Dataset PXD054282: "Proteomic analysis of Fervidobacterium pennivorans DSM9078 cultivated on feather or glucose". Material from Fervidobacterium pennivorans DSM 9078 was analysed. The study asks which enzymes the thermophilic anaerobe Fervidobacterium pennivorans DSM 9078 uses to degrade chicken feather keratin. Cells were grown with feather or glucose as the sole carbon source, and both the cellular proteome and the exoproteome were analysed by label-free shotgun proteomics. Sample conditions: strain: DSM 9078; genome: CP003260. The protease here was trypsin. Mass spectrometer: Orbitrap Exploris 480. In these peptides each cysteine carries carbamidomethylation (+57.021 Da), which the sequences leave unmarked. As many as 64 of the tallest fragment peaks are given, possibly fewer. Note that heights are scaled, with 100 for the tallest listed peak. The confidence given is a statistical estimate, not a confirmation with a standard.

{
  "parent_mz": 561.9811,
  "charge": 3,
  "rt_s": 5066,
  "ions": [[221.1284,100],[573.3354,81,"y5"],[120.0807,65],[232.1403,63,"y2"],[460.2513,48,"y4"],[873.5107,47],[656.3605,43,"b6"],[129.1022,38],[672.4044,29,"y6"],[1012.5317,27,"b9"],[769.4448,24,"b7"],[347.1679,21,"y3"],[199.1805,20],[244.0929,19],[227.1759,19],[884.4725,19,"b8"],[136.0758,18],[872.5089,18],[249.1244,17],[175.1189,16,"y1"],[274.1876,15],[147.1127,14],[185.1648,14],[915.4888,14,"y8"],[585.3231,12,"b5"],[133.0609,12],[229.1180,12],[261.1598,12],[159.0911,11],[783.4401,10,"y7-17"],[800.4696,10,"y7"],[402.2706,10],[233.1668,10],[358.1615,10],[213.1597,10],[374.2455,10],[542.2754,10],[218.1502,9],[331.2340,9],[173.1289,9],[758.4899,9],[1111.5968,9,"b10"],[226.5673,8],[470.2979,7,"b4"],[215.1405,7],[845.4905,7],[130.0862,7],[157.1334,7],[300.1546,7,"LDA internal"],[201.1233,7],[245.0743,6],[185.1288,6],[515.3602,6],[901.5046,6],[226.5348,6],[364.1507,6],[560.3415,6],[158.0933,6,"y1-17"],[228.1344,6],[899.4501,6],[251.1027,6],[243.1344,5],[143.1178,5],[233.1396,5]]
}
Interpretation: KEVLDAIDQVILDGR
Confidence: 0.99
Mods: none; Chemical formula: C73H126N20O25; Share of listed intensity explained: 40%; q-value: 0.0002; Taxon: Fervidobacterium pennivorans; Observed mass: 1682.921 Da
Probable co-eluting peptide: TFDELIALAK, charge 2, m/z 560.82; its peaks: y1 147.1127, y2 218.1502, b2 249.1244, y3 331.2340, b3 364.1507, y4 402.2706, y8 872.5089